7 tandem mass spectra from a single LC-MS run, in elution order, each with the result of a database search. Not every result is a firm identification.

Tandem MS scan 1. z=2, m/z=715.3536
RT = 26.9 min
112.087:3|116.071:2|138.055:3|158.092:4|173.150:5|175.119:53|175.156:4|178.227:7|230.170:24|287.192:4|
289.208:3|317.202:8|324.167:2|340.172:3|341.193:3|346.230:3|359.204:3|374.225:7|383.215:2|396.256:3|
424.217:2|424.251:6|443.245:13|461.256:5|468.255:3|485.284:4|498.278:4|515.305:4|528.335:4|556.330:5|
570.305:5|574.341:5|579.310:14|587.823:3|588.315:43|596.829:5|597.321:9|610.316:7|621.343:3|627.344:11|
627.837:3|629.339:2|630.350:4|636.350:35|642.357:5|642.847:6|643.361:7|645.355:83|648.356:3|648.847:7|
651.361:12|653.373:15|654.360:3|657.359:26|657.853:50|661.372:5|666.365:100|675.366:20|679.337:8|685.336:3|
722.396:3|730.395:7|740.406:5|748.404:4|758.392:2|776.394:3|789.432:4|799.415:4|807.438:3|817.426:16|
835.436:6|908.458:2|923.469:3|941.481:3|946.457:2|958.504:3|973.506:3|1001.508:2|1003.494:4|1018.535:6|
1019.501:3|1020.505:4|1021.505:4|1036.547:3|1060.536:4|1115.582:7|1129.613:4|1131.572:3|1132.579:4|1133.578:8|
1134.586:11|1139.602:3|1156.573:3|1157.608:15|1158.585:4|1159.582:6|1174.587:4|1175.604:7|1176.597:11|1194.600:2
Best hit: (tmt)-SGSISSS(ph)PSRR
Est. probability: 95%
Lower-ranked matches: nothing close
Calculated mass: 1428.6925 Da | Mass error: +0.1 ppm | Residues the ladder does not order: P8-R10
Matched peaks: 175.12 -> y1, 515.31 -> y4, 317.20 -> b1, 374.23 -> b2, 461.26 -> b3, 574.34 -> b4, 661.37 -> b5, 748.40 -> b6, 158.09 -> y1-NH3, 498.28 -> y4-NH3, 758.39 -> y7-H3PO4, 958.50 -> y9-H3PO4, 443.25 -> b3-H2O, 556.33 -> b4-H2O, 643.36 -> b5-H2O, 730.40 -> b6-H2O, 817.43 -> b7-H3PO4, 1001.51 -> b9-H3PO4, 1157.61 -> b10-H3PO4, 579.31 -> b10-H3PO4 2+, 289.21 -> a1, 346.23 -> a2, 666.37 -> parent-H3PO4 2+, 341.19 -> int. PSR, 112.09 -> immonium R-NH3, 230.17 -> tag ion

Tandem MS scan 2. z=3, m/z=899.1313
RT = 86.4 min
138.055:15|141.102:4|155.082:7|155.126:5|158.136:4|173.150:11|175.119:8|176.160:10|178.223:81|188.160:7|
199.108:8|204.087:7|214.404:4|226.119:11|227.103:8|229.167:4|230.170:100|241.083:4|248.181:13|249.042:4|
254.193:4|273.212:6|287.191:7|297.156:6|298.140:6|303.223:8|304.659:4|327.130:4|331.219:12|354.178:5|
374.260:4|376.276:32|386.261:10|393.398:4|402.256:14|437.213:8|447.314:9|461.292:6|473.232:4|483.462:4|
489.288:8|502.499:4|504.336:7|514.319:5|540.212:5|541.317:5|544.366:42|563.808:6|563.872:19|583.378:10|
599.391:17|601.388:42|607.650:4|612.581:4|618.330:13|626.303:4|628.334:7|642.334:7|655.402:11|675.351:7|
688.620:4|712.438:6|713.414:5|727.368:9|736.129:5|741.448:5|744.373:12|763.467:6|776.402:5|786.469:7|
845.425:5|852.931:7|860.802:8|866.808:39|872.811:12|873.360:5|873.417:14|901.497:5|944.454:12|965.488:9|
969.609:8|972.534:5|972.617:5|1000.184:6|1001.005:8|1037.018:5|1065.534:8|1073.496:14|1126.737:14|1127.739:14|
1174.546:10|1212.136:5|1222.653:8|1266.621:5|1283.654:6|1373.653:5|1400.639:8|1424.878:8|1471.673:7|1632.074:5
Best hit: (tmt)-TASEGS(ph)EAETPEAPK(tmt)QPAK(tmt)
Est. probability: 99%
Lower-ranked matches: nothing close
Calculated mass: 2694.3722 Da | Mass error: -0.0 ppm | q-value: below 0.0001 | Residues the ladder does not order: S6-T10, P11-E12, P14-Q16
Matched peaks: 376.28 -> y1, 447.31 -> y2, 544.37 -> y3, 1126.74 -> y6, 563.87 -> y6 2+, 599.39 -> y7 2+, 712.44 -> y9 2+, 331.22 -> b1, 402.26 -> b2, 489.29 -> b3, 618.33 -> b4, 675.35 -> b5, 655.40 -> y4-NH3, 744.37 -> b6-H3PO4, 873.42 -> b7-H3PO4, 944.45 -> b8-H3PO4, 1073.50 -> b9-H3PO4, 1174.55 -> b10-H3PO4, 1400.64 -> b12-H3PO4, 1471.67 -> b13-H3PO4, 303.22 -> a1, 374.26 -> a2, 461.29 -> a3, 297.16 -> int. QPA, 298.14 -> int. PEA, 583.38 -> int. PK(tmt)Q, 230.17 -> tag ion, 1127.74 -> y6 isotope

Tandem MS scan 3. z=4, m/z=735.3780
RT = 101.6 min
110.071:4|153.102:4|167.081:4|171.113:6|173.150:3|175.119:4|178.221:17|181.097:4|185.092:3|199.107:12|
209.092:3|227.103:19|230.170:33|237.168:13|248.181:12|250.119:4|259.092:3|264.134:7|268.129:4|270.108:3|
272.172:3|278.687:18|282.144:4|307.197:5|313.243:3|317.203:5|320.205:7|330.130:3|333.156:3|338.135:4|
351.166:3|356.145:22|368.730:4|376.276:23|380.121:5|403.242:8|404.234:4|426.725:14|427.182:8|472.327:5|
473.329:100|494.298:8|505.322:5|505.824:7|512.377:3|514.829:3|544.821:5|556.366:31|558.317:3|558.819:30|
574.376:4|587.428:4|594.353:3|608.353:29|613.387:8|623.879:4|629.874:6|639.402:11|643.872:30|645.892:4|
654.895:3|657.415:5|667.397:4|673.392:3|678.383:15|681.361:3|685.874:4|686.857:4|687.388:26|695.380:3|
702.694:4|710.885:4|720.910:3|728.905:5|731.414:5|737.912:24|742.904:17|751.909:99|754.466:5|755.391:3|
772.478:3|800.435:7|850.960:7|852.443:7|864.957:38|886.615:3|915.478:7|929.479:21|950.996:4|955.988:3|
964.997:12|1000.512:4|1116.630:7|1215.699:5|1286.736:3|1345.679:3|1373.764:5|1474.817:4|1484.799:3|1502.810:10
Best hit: (tmt)-SSPK(tmt)EEVASEPEEAASPTT(ph)PK(tmt)
Est. probability: 95%
Lower-ranked matches: (tmt)-SSPK(tmt)EEVASEPEEAASPT(ph)TPK(tmt), probability 5%
The fragments leave the site open.
Calculated mass: 2937.4829 Da | Mass error: +0.0 ppm | Residues the ladder does not order: P3-E5, T18-T19
Matched peaks for the leading candidate: 376.28 -> y1, 473.33 -> y2, 237.17 -> y2 2+, 755.39 -> y4, 852.44 -> y5, 426.73 -> y5 2+, 317.20 -> b1, 404.23 -> b2, 494.30 -> b5 2+, 1116.63 -> b6, 558.82 -> b6 2+, 1215.70 -> b7, 608.35 -> b7 2+, 1286.74 -> b8, 643.87 -> b8 2+, 1373.76 -> b9, 687.39 -> b9 2+, 1502.81 -> b10, 751.91 -> b10 2+, 800.44 -> b11 2+, 864.96 -> b12 2+, 929.48 -> b13 2+, 965.00 -> b14 2+, 1000.51 -> b15 2+, 556.37 -> y3-H3PO4, 278.69 -> y3-H3PO4 2+, 657.42 -> y4-H3PO4, 754.47 -> y5-H3PO4, 678.38 -> b9-H2O 2+, 1484.80 -> b10-H2O, 742.90 -> b10-H2O 2+, 955.99 -> b14-H2O 2+, 1474.82 -> a10, 710.89 -> parent-H3PO4 4+, 167.08 -> int. SP-H2O, 171.11 -> int. VA, 181.10 -> int. PT-H2O, 185.09 -> int. SP, 199.11 -> int. PT, 209.09 -> int. EP-H2O, 227.10 -> int. EP, 259.09 -> int. EE, 330.13 -> int. EEA, 338.14 -> int. EPE-H2O, 356.15 -> int. EPE, 380.12 -> int. PTT(ph), 427.18 -> int. PEEA, 230.17 -> tag ion

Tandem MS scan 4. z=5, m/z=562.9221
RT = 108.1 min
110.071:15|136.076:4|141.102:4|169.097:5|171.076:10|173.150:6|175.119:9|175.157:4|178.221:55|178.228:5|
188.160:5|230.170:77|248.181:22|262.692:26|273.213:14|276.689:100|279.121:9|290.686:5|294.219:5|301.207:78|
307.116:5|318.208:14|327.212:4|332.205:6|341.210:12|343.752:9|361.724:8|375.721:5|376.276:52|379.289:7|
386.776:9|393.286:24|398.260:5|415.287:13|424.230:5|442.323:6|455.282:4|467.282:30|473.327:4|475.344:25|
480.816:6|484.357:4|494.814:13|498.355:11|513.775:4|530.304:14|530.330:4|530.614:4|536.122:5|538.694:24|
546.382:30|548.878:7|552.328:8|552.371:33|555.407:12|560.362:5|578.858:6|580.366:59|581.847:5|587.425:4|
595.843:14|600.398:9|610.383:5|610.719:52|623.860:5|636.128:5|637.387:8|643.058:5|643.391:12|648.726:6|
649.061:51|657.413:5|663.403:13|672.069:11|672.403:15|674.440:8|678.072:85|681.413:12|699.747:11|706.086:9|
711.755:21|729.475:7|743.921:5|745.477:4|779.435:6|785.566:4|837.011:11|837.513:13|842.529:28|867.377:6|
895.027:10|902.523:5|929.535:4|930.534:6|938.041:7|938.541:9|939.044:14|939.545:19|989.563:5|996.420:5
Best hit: (tmt)-APS(ph)LTSDSEGK(tmt)K(tmt)PAQAVK(tmt)
Est. probability: 98%
Lower-ranked matches: nothing close
Calculated mass: 2809.5762 Da | Mass error: -0.7 ppm | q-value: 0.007 | Residues the ladder does not order: S3-L4, S8-E9, G10-K11
Matched peaks: 376.28 -> y1, 475.34 -> y2, 546.38 -> y3, 674.44 -> y4, 745.48 -> y5, 842.53 -> y6, 600.40 -> y7 2+, 538.69 -> y9 3+, 610.72 -> y11 3+, 649.06 -> y12 3+, 678.07 -> y13 3+, 711.76 -> y14 3+, 301.21 -> b1, 398.26 -> b2, 657.41 -> y4-NH3, 467.28 -> b3-H3PO4, 580.37 -> b4-H3PO4, 681.41 -> b5-H3PO4, 273.21 -> a1, 141.10 -> int. PA-CO, 169.10 -> int. PA, 415.29 -> int. GK(tmt), 230.17 -> tag ion

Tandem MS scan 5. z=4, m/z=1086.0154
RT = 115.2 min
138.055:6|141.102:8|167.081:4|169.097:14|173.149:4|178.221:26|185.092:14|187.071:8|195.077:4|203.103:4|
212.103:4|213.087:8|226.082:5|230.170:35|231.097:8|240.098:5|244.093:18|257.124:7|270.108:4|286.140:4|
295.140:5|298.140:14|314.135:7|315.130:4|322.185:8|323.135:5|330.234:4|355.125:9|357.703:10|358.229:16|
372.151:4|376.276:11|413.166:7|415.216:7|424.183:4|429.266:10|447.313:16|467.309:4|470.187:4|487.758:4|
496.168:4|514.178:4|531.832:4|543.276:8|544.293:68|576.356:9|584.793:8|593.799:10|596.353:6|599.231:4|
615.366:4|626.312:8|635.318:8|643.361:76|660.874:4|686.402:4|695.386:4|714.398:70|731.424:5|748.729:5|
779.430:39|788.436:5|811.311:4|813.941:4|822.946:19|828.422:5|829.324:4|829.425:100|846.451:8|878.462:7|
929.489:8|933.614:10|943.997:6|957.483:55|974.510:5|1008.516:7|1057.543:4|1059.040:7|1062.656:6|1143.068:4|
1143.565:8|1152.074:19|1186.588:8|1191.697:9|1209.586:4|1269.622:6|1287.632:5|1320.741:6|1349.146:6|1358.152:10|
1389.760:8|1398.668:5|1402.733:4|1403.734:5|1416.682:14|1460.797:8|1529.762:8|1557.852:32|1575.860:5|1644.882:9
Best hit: (tmt)-QADVADQQTTELPAENGETENQSPAS(ph)EEEK(tmt)EAK(tmt)
Est. probability: 99%
Lower-ranked matches: nothing close
Calculated mass: 4340.0425 Da | Mass error: -2.3 ppm | Residues the ladder does not order: Q8-T9, P13-S23, P24-S26
Matched peaks: 376.28 -> y1, 447.31 -> y2, 576.36 -> y3, 933.61 -> y4, 467.31 -> y4 2+, 1062.66 -> y5, 531.83 -> y5 2+, 1191.70 -> y6, 596.35 -> y6 2+, 1320.74 -> y7, 660.87 -> y7 2+, 828.42 -> y10 2+, 358.23 -> b1, 429.27 -> b2, 544.29 -> b3, 643.36 -> b4, 714.40 -> b5, 829.43 -> b6, 957.48 -> b7, 1186.59 -> b9, 1287.63 -> b10, 1416.68 -> b11, 1529.76 -> b12, 1389.76 -> y8-H3PO4, 695.39 -> y8-H3PO4 2+, 1460.80 -> y9-H3PO4, 1557.85 -> y10-H3PO4, 779.43 -> y10-H3PO4 2+, 1644.88 -> y11-H3PO4, 822.95 -> y11-H3PO4 2+, 944.00 -> y13-H3PO4 2+, 1008.52 -> y14-H3PO4 2+, 1059.04 -> y15-H3PO4 2+, 1152.07 -> y17-H3PO4 2+, 1269.62 -> b10-H2O, 1398.67 -> b11-H2O, 330.23 -> a1, 615.37 -> a4, 686.40 -> a5, 929.49 -> a7, 141.10 -> int. PA-CO, 167.08 -> int. SP-H2O, 169.10 -> int. PA, 185.09 -> int. SP, 187.07 -> int. AD, 203.10 -> int. TT, 213.09 -> int. TE-H2O, 231.10 -> int. TE, 244.09 -> int. DQ, 257.12 -> int. QQ, 286.14 -> int. ADV, 298.14 -> int. PAE, 315.13 -> int. ADQ, 372.15 -> int. DQQ, 230.17 -> tag ion

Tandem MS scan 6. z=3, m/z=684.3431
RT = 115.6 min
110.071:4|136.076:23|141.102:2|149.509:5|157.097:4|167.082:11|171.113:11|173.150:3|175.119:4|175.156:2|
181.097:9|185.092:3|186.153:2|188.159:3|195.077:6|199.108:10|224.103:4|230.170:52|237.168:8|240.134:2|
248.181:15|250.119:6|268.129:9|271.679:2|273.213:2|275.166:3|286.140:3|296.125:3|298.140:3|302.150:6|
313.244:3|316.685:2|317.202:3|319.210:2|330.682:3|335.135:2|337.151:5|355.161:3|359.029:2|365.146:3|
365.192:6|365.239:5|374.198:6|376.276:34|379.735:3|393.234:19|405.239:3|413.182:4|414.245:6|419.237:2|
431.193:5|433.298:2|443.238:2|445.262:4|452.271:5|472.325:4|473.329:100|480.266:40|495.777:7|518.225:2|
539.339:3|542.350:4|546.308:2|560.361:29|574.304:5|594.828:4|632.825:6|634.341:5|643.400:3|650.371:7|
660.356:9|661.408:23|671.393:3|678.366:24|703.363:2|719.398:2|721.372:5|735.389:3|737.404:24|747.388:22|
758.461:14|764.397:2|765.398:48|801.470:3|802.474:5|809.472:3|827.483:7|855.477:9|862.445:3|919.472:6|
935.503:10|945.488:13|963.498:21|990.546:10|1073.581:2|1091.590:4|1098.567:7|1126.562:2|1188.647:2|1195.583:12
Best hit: (tmt)-YSPTSPTYS(ph)PTSPK(tmt)
Est. probability: 99%
Lower-ranked matches: nothing close
Calculated mass: 2050.0066 Da | Mass error: +0.4 ppm | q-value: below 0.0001 | Residues the ladder does not order: P3-T4
Matched peaks: 376.28 -> y1, 473.33 -> y2, 237.17 -> y2 2+, 560.36 -> y3, 661.41 -> y4, 758.46 -> y5, 379.74 -> y5 2+, 393.23 -> b1, 480.27 -> b2, 678.37 -> b4, 765.40 -> b5, 862.45 -> b6, 963.50 -> b7, 1126.56 -> b8, 542.35 -> y3-H2O, 271.68 -> y3-H2O 2+, 643.40 -> y4-H2O, 827.48 -> y6-H3PO4, 414.25 -> y6-H3PO4 2+, 990.55 -> y7-H3PO4, 495.78 -> y7-H3PO4 2+, 1091.59 -> y8-H3PO4, 1188.65 -> y9-H3PO4, 594.83 -> y9-H3PO4 2+, 660.36 -> b4-H2O, 747.39 -> b5-H2O, 945.49 -> b7-H2O, 1195.58 -> b9-H3PO4, 365.24 -> a1, 452.27 -> a2, 650.37 -> a4, 737.40 -> a5, 935.50 -> a7, 1098.57 -> a8, 157.10 -> int. SP-CO, 167.08 -> int. SP-H2O, 171.11 -> int. PT-CO, 181.10 -> int. PT-H2O, 185.09 -> int. SP, 199.11 -> int. PT, 268.13 -> int. SPT-H2O, 286.14 -> int. SPT, 136.08 -> immonium Y, 230.17 -> tag ion

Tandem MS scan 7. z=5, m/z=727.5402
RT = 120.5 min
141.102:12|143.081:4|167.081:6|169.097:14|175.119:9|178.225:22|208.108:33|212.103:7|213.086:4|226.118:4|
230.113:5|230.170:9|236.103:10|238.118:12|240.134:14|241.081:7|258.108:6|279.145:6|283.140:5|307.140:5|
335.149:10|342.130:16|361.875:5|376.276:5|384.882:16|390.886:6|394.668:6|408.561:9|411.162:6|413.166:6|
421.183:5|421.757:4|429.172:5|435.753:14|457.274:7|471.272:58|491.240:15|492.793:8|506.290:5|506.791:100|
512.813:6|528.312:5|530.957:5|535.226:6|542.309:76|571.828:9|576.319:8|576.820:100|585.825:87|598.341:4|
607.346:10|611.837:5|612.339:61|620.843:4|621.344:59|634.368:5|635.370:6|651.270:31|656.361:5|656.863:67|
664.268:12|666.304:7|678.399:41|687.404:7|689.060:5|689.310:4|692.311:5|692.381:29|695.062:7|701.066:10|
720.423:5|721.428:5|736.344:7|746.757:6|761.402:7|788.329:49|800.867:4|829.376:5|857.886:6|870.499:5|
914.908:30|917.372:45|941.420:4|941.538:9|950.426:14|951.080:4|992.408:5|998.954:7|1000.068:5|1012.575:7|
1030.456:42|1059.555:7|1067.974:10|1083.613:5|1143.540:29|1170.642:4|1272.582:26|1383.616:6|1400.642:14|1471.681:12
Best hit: (tmt)-RPAASSAAAASAAASS(ph)PAGGGGEAQELLEHC(cam)GVC(cam)R
Est. probability: 80%
Lower-ranked matches: (tmt)-RPAASSAAAASAAAS(ph)SPAGGGGEAQELLEHC(cam)GVC(cam)R, probability 15%
The fragments leave the site open.
Matched peaks for the leading candidate: 175.12 -> y1, 335.15 -> y2, 491.24 -> y4, 651.27 -> y5, 788.33 -> y6, 394.67 -> y6 2+, 917.37 -> y7, 1030.46 -> y8, 1143.54 -> y9, 1272.58 -> y10, 1400.64 -> y11, 1471.68 -> y12, 736.34 -> y12 2+, 800.87 -> y13 2+, 829.38 -> y14 2+, 857.89 -> y15 2+, 914.91 -> y17 2+, 950.43 -> y18 2+, 998.95 -> y19 2+, 666.30 -> y19 3+, 870.50 -> b7, 435.75 -> b7 2+, 941.54 -> b8, 471.27 -> b8 2+, 1012.58 -> b9, 506.79 -> b9 2+, 1083.61 -> b10, 542.31 -> b10 2+, 1170.64 -> b11, 585.83 -> b11 2+, 621.34 -> b12 2+, 656.86 -> b13 2+, 692.38 -> b14 2+, 1383.62 -> y11-NH3, 692.31 -> y11-NH3 2+, 941.42 -> y18-H2O 2+, 576.82 -> b11-H2O 2+, 612.34 -> b12-H2O 2+, 141.10 -> int. PA-CO, 143.08 -> int. AA, 169.10 -> int. PA, 212.10 -> int. AAS-H2O, 226.12 -> int. PAG, 230.11 -> int. AAS, 240.13 -> int. PAA, 258.11 -> int. QE, 283.14 -> int. PAGG, 230.17 -> tag ion

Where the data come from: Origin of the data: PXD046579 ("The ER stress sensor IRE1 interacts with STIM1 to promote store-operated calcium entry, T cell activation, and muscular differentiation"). Material from Mus musculus was analysed. Phosphoproteomic comparison of IRE1 knockout mouse embryonic fibroblasts with knockout cells re-expressing HA-tagged IRE1, grown in 25 mM glucose medium. Biological replicates of both genotypes were TMT-labelled, pooled and analysed in a single multiplexed run after phosphopeptide enrichment. Sample details: strain: mouse embryonic fibroblasts; material: cells; medium: 25 mM glucose medium; extract: Fe-NTA phosphopeptide enrichment; mixed genotypes: IRE1 knockout and IRE1 knockout with IRE1-HA re-expression. Peptides were generated by digestion with trypsin. Which instrument and fragmentation? Orbitrap Fusion Lumos and HCD.